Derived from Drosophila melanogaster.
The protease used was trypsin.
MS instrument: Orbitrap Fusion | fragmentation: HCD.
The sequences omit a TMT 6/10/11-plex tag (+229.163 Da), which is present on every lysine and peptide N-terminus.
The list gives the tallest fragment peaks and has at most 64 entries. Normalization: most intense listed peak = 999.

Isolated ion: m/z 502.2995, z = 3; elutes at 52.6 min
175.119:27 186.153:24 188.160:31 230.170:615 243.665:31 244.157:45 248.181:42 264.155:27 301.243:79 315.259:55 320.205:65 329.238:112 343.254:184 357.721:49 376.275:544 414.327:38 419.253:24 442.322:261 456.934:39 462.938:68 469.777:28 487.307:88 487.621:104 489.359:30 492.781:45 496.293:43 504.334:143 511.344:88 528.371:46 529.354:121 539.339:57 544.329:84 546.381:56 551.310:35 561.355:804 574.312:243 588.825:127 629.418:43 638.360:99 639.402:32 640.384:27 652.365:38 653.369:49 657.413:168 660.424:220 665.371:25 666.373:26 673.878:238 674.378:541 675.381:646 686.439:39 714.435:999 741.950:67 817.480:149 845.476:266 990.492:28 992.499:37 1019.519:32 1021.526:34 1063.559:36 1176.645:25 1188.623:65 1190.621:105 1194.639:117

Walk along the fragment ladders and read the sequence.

Neutral mass 1503.877 Da (precursor m/z 502.2995, 3+).

For the y series, read from the C-terminus and start from water plus a proton (19.018):
y1 376.275: +357.257 = K(+229.16)
y2 504.334: +128.059 = Q
y3 561.355: +57.021 = G
y4 660.424: +99.069 = V
From the final y ion to the full peptide (MH+): 844.46 = residues left unassigned

b series from the N-terminal end, starting value H+ (1.007):
b1 343.254: +342.247 = L/I with the terminal +229.16
b2 442.322: +99.068 = V
b3 529.354: +87.032 = S
b4 657.413: +128.059 = Q
b5 714.435: +57.022 = G
b6 845.476: +131.041 = M

Matched to LVSQGMVGQK, 1503.885 Da calc. Caveat: nothing in these steps tells L from I.

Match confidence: very likely, 90%
Annotated peaks: tag ion 230.170, y2-17^2 244.157, a1 315.259, b1 343.254, y1 376.275, a2 414.327, b2 442.322, y2-17 487.307, precursor-18^3 496.293, y2 504.334, b3-18 511.344, b3 529.354, y3-17 544.329, y3 561.355, a4 629.418, b4-18 639.402, b4-17 640.384, b4 657.413, y4 660.424, a5 686.439, b5 714.435, a6 817.480, b6 845.476